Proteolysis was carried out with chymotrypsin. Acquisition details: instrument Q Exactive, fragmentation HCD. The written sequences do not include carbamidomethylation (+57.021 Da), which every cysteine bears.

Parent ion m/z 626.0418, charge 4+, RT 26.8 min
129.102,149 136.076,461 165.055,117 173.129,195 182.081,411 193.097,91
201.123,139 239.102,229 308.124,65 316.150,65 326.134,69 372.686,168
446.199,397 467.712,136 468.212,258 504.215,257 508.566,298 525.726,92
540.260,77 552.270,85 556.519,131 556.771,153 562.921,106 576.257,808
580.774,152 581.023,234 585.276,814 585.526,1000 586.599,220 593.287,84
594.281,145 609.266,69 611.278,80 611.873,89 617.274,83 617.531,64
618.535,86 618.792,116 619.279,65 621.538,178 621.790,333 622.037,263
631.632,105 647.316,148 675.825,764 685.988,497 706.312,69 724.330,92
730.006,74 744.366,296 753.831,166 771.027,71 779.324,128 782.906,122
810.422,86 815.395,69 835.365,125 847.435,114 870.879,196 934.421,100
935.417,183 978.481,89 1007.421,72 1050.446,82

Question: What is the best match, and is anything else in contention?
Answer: SSRDYPSSRDTRDYAPPPRDY
Reliability: 0.99

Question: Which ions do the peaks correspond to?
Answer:
576.26  b10++
675.83  y11++
685.99  y17+++
136.08  immonium Y
182.08  y1+
446.20  b4+
621.79  p-NH3++++
508.57  b13+++
744.37  y6+
622.04  p-NH3++++ 13C
586.60  b15+++
870.88  b15-NH3++
621.54  p-H2O++++
372.69  y6++
753.83  b13-NH3++
647.32  y5+
835.37  b14-NH3++
562.92  b14+++
631.63  y16+++
724.33  y18+++
609.27  b5+
706.31  b6+

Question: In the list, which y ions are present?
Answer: y1, y5, y6, y11, y16, y17 and y18.

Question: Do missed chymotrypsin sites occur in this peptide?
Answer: The chain stayed uncut after Y14, which makes 1.

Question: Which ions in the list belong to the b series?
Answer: b4, b5, b6, b10, b13, b14 and b15.